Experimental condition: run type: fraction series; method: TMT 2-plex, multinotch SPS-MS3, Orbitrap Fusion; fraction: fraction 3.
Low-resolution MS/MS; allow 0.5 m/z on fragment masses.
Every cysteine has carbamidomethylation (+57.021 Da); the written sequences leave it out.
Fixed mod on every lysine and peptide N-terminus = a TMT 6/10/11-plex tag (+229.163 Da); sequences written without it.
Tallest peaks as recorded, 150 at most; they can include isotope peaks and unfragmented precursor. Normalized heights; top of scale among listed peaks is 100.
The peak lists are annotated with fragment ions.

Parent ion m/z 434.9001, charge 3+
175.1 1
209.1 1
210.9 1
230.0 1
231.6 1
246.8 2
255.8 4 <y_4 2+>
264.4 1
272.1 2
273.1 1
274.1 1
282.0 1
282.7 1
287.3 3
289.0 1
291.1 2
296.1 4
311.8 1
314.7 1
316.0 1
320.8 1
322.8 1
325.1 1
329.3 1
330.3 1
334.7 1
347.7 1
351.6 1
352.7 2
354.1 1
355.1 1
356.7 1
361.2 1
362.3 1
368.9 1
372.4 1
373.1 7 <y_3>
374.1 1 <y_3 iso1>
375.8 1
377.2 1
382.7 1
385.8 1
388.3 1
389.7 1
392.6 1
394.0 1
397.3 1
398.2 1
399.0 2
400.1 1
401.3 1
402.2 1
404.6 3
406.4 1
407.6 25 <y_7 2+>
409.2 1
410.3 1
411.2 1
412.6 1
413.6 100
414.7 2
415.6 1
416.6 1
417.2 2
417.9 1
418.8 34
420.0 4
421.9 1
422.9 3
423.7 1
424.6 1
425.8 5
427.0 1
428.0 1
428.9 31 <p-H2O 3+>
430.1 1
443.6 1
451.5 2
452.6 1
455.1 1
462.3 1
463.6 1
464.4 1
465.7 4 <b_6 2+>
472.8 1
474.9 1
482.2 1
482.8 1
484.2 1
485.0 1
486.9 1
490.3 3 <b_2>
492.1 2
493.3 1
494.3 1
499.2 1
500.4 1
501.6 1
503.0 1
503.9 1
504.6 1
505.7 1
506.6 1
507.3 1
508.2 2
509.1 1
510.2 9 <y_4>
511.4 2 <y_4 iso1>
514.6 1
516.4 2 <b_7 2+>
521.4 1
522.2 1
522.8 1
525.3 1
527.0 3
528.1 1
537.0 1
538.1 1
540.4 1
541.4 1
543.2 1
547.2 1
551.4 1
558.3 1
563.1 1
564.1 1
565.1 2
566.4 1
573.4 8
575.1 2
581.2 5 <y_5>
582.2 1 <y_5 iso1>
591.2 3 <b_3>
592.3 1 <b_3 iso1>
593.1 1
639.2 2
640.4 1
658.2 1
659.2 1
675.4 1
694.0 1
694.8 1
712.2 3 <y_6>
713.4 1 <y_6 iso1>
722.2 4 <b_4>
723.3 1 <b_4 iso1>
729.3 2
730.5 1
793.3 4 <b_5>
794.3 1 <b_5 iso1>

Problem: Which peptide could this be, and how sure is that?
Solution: M[+15.9949]ITMAHTPR [0.99]